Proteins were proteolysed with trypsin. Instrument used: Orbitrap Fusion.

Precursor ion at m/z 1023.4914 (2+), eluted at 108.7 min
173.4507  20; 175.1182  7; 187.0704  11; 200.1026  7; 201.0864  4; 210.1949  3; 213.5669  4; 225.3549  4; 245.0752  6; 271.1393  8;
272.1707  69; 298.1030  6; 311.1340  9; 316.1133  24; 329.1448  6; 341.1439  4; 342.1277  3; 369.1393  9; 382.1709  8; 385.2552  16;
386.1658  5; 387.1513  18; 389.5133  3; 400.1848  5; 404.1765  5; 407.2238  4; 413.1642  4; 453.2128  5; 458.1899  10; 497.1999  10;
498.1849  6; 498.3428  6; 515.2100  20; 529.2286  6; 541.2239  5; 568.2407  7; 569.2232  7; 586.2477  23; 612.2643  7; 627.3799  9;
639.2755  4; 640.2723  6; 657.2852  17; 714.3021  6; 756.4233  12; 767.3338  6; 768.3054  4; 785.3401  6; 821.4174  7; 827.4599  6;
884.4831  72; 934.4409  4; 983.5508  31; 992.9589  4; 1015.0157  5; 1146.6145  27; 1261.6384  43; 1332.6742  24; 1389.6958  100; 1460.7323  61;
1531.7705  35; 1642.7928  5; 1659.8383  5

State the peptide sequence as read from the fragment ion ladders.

A neutral mass of 2044.968 Da follows from the precursor at m/z 1023.4914 with charge 2+.

y series (read from the C-terminus; start 19.018, water plus a proton):
y1 175.1182: +156.1004 = R
y2 272.1707: +97.0525 = P
y3 385.2552: +113.0845 = L/I
y4 498.3428: +113.0876 = L/I
y5 627.3799: +129.0371 = E
y6 756.4233: +129.0434 = E
y7 827.4599: +71.0366 = A
y8 884.4831: +57.0232 = G
y9 983.5508: +99.0677 = V
y10 1146.6145: +163.0637 = Y
y11 1261.6384: +115.0239 = D
y12 1332.6742: +71.0358 = A
y13 1389.6958: +57.0216 = G
y14 1460.7323: +71.0365 = A
y15 1531.7705: +71.0382 = A
y16 1659.8383: +128.0678 = Q
How far from the last y ion to MH+? 386.14 = a gap, left open

b series, read from the N-terminus, beginning at a proton (1.007):
b? 187.0704: +186.0631 = a mass that would fit W, or A + D, or E + G
b? 316.1133: +129.0429 = E
b? 387.1513: +71.0380 = A
b? 515.2100: +128.0587 = Q
b? 586.2477: +71.0377 = A
b? 657.2852: +71.0375 = A
b? 714.3021: +57.0169 = G
b? 785.3401: +71.0380 = A

The steps fix <gap 186.0631>EAQAAGADYVGAEELLPR, where a mass stands for residues that they leave open. L is written for L/I.

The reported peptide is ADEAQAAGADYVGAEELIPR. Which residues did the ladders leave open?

The gap of 186.0631 is AD, calculated 186.064.
Peptide mass: 2044.970 Da (calculated).

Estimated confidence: confident
Matched peaks:
175.12 y1
187.07 b2
200.10 int. AQ
201.09 int. EA
245.08 int. DE
271.14 int. AQA
272.17 y2
298.10 b3-H2O
311.13 int. EAQ-H2O
316.11 b3
329.14 int. EAQ
369.14 b4-H2O
385.26 y3
387.15 b4
400.18 int. EAQA
497.20 b5-H2O
498.18 b5-NH3
498.34 y4
515.21 b5
568.24 b6-H2O
569.22 b6-NH3
586.25 b6
627.38 y5
639.28 b7-H2O
657.29 b7
714.30 b8
756.42 y6
767.33 b9-H2O
785.34 b9
821.42 y16-H2O²⁺
827.46 y7
884.48 y8
983.55 y9
1146.61 y10
1261.64 y11
1332.67 y12
1389.70 y13
1460.73 y14
1531.77 y15
1642.79 y16-NH3
1659.84 y16